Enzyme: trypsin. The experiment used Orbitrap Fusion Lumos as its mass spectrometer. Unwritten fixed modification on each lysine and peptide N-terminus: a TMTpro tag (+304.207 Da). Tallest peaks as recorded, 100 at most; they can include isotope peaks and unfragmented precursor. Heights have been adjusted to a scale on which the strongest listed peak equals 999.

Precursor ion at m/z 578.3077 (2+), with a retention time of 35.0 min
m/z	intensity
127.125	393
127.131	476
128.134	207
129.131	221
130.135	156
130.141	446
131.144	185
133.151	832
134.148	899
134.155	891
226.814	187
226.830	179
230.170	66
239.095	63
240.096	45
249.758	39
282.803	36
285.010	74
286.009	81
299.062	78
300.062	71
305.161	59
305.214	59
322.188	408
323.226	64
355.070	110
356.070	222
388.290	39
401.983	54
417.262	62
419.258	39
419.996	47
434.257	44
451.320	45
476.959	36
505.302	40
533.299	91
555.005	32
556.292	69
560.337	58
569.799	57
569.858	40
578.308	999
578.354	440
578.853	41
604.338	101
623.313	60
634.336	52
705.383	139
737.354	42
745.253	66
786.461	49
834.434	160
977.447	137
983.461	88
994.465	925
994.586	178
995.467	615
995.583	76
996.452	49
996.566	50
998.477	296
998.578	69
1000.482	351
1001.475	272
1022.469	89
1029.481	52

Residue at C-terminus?
Arginine, i.e. R.

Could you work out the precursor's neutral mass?
1154.601 Da = 2 × (m/z − 1.00728).

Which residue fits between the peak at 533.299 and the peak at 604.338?
The residue matching the gap of 71.039 is alanine (A), residue mass 71.037.

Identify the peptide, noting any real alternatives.
NNATEFR (confidence 0.95)

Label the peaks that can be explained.
127.125 is reporter, 127.131 is reporter, 128.134 is reporter, 129.131 is reporter, 130.135 is reporter, 130.141 is reporter, 131.144 is reporter, 133.151 is reporter, 134.148 is reporter, 134.155 is reporter, 305.161 is y2-NH3, 305.214 is tag ion, 322.188 is y2, 419.258 is b1, 505.302 is a2, 533.299 is b2, 569.799 is p-NH3++, 578.308 is p++, 604.338 is b3, 623.313 is y5, 705.383 is b4, 737.354 is y6, 834.434 is b5

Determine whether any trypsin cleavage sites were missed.
No missed cleavages.

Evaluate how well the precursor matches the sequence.
+0.3 ppm, based on a calculated m/z of 578.3075.